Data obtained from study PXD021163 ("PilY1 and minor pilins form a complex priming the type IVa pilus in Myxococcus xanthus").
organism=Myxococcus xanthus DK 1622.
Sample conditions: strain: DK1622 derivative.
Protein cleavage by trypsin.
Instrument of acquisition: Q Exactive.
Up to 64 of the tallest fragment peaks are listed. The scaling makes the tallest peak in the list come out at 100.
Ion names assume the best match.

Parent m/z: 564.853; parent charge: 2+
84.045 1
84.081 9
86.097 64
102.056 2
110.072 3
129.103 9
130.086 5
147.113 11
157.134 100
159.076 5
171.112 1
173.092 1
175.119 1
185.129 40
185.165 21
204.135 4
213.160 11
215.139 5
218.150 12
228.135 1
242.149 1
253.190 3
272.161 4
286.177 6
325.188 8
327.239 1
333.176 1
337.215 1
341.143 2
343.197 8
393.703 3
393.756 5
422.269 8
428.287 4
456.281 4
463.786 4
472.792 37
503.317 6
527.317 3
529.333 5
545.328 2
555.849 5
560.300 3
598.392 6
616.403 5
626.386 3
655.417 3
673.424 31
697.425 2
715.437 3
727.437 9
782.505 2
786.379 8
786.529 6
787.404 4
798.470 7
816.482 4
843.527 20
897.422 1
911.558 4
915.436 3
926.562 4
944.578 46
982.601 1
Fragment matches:
| m/z | ion |
|---|---|
| 147.113 | y1 |
| 218.150 | y2 |
| 816.482 | y8 |
| 944.578 | y9 |
| 472.792 | y9++ |
| 185.129 | b2 |
| 272.161 | b5++ |
| 343.197 | b7++ |
| 798.470 | b8 |
| 911.558 | b9 |
| 456.281 | b9++ |
| 982.601 | b10 |
| 129.103 | y1-H2O |
| 130.086 | y1-NH3 |
| 926.562 | y9-H2O |
| 463.786 | y9-H2O++ |
| 157.134 | a2 |
| 555.849 | prec-H2O++ |
| 173.092 | internal-TA |
| 84.045 | imm E-H2O |
| 84.081 | imm K-NH3 |
| 86.097 | imm L/I |
| 102.056 | imm E |
Matches: {"LAKETAAILAK": "90%", "LAKTEAAILAK": "10%"}
Molecular formula: C51H93N13O15; Monoisotopic mass: 1127.6914 Da; Bond coverage: 7 of 10; From protein: histidine kinase (MXAN_0230, Q1DFR1); Residues: 469-479; Neutral mass: 1127.691 Da